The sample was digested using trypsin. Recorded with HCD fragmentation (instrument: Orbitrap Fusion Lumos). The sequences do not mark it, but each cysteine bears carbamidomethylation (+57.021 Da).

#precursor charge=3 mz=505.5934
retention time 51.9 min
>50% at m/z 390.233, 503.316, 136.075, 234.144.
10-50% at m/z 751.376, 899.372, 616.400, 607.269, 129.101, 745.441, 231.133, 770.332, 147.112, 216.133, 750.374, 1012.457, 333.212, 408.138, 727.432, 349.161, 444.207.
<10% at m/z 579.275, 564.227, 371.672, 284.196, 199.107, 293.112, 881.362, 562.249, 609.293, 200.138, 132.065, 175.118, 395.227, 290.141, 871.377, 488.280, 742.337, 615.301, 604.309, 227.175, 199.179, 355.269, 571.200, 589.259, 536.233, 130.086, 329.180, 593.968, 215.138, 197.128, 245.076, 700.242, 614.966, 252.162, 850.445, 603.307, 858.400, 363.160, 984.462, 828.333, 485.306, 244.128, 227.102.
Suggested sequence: AKQ(deam)DYYEILGVSK
Posterior probability: 0.98
Molecular formula: C69H107N15O23 | Calculated monoisotopic mass: 1513.7664 Da | Error: -5.3 ppm | Explained intensity: 75% | Cleavages seen: 11 of 12 | Stretches of unproven order: A1-K2
Fragment annotation: y1 = 147.112 | y2 = 234.144 | y3 = 333.212 | y4 = 390.233 | y5 = 503.316 | y5++ = 252.162 | y6 = 616.400 | y7 = 745.441 | b2 = 200.138 | b3 = 329.180 | b4 = 444.207 | b5 = 607.269 | b6 = 770.332 | b7 = 899.372 | b8 = 1012.457 | y1-H2O = 129.101 | y1-NH3 = 130.086 | y2-H2O = 216.133 | y5-H2O = 485.306 | y7-H2O = 727.432 | b5-H2O = 589.259 | b7-H2O = 881.362 | a5 = 579.275 | a6 = 742.337 | a7 = 871.377 | a8 = 984.462 | int(IL-CO) = 199.179 | int(IL) = 227.175 | int(GVS) = 244.128 | int(Q(deam)D) = 245.076 | int(ILG) = 284.196 | int(YE) = 293.112 | int(Q(deam)DY) = 408.138 | int(KQ(deam)DY) = 536.233 | int(Q(deam)DYY) = 571.200 | imm(Y) = 136.075